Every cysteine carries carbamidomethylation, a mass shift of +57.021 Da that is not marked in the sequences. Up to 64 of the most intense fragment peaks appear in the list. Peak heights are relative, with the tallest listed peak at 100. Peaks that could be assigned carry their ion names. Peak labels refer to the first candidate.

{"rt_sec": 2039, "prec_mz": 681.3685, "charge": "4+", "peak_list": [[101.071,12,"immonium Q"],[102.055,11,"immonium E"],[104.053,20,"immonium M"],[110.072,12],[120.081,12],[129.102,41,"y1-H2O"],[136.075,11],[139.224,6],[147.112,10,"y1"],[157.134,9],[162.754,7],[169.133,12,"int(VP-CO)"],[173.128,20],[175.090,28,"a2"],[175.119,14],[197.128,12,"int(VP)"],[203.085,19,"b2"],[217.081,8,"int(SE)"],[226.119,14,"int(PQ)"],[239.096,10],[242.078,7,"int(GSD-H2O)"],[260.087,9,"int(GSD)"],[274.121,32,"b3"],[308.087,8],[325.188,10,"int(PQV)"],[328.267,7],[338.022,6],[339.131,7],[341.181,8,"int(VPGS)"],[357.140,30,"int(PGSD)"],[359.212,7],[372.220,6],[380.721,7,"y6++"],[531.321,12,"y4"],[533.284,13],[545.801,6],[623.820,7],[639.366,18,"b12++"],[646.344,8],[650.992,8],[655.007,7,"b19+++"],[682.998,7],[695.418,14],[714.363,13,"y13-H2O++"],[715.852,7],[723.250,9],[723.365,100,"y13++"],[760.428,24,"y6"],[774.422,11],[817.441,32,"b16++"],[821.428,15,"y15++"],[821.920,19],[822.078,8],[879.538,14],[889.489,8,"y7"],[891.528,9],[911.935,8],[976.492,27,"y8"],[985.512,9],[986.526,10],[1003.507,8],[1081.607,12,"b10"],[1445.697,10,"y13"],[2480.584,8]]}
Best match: MAALKNKPQVPVPGSDISETQVERK
Reliability: 90%
Formula: C117H200N34O38S
Calculated monoisotopic mass: 2721.4483 Da
Precursor error: -1.3 ppm
Explained intensity: 64%
Backbone bonds with an ion: 10 of 24
Protein match: PIN2/TERF1-interacting telomerase inhibitor 1 (PINX1, Q96BK5)
Position in protein: 186-210

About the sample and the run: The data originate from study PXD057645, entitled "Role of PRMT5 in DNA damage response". Sample from Homo sapiens. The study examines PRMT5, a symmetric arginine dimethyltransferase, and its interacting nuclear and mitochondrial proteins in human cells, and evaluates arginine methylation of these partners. The enzyme used for digestion was trypsin. The instrument was Orbitrap Exploris 240, and the fragmentation method was HCD.